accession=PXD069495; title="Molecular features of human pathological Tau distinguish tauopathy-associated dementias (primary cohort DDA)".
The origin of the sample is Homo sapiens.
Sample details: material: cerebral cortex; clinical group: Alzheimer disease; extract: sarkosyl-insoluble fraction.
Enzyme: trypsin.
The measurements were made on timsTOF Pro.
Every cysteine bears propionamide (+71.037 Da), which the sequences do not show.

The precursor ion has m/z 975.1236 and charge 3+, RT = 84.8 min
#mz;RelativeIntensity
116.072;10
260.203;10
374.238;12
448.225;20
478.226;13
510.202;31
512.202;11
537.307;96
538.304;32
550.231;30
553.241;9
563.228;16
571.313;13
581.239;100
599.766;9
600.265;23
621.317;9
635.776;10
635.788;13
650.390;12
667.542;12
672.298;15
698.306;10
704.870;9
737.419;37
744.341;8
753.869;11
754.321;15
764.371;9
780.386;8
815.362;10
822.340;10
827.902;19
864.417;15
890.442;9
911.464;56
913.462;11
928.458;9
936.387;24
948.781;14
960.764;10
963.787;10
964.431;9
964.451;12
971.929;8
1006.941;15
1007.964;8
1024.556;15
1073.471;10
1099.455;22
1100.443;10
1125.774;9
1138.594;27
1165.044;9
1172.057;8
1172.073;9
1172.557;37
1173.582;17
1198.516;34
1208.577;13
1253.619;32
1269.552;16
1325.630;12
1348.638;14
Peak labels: b(5) (581.239) | y(4) (537.307) | y(7) (911.464) | y(6) (737.419) | b(11) (1198.516) | y(10) (1253.619) | b(4) (510.202) | y(9) (1138.594) | b(9) (936.387) | b(10) (1099.455) | y(14)^2+ (827.902) | b(5)-18 (563.228) | b(12) (1269.552) | y(8) (1024.556) | y(5) (650.390) | y(3) (374.238) | b(8) (822.340) | a(5) (553.241) | y(21)^2+ (1172.057)
Rank 1: TCAYAPSGNYVACGGLDNICSIYNLK (high)
Calculated monoisotopic mass: 2922.3350 Da
Mass error: +4.8 ppm
Cleavages seen: 15 of 25
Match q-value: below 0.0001